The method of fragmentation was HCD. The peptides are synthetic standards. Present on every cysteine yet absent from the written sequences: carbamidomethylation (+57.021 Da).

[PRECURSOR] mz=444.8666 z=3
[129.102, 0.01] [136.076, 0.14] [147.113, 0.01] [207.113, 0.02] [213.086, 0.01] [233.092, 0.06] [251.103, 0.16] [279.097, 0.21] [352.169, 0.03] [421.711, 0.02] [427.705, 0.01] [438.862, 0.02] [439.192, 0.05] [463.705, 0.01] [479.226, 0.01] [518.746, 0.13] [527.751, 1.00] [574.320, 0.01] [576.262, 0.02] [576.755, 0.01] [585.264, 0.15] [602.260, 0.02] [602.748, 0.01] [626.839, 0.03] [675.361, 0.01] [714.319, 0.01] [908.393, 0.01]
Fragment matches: 147.11 is y1 +K, 714.32 is y5, 421.71 is y6²⁺ +K, 479.23 is y7²⁺ +D, 527.75 is y8²⁺ +P, 352.17 is y8³⁺, 585.26 is y9²⁺ +D, 279.10 is b2 +YD, 129.10 is y1-H2O, 518.75 is y8-H2O²⁺, 576.26 is y9-H2O²⁺, 576.76 is y9-NH3²⁺, 251.10 is a2, 438.86 is parent-H2O³⁺, 439.19 is parent-NH3³⁺, 213.09 is int(DP), 136.08 is imm(Y)
Plausible peptides:
#1 YDPDKDEWHK | confident, 99%
Calculated monoisotopic mass: 1331.5782 Da | Measured neutral mass: 1331.578 Da | Stretches of unproven order: D6-H9